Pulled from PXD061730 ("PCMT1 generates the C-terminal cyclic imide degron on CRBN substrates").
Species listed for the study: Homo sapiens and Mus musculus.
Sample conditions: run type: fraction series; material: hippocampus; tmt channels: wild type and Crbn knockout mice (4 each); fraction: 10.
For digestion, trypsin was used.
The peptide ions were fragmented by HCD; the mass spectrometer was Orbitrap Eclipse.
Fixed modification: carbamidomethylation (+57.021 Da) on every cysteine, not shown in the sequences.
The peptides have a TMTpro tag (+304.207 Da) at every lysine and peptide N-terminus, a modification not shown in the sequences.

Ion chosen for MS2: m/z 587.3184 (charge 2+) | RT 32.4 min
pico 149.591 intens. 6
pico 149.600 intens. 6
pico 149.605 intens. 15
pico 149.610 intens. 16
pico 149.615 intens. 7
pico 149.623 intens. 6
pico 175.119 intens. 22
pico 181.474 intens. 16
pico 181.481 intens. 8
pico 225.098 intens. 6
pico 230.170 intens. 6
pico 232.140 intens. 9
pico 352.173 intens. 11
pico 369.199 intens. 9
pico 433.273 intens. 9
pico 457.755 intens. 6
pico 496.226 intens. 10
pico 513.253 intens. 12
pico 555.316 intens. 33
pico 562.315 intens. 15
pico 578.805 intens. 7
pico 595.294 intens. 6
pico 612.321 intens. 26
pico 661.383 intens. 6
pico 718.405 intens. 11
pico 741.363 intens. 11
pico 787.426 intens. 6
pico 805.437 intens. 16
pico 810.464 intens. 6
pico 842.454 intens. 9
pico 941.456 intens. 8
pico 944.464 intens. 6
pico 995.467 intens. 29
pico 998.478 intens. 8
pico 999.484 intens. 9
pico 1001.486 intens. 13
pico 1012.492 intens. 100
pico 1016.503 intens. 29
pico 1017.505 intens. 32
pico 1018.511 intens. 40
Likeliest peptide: QEVGSHGR [99%]
Molecular formula: C42[13C]7H81N15[15N]2O16
Monoisotopic mass: 1172.6223 Da
Error: -0.0 ppm
Intensity explained: 31%
Measured neutral mass: 1172.622 Da
Peak annotations: 612.321 [y6]; 175.119 [y1]; 805.437 [b5]; 562.315 [b2]; 513.253 [y5]; 352.173 [y3-NH3]; 741.363 [y7]; 718.405 [b4]; 496.226 [y5-NH3]; 232.140 [y2]; 369.199 [y3]; 433.273 [b1]; 578.805 [parent-NH3²⁺]; 661.383 [b3]; 787.426 [b5-H2O]; 595.294 [y6-NH3]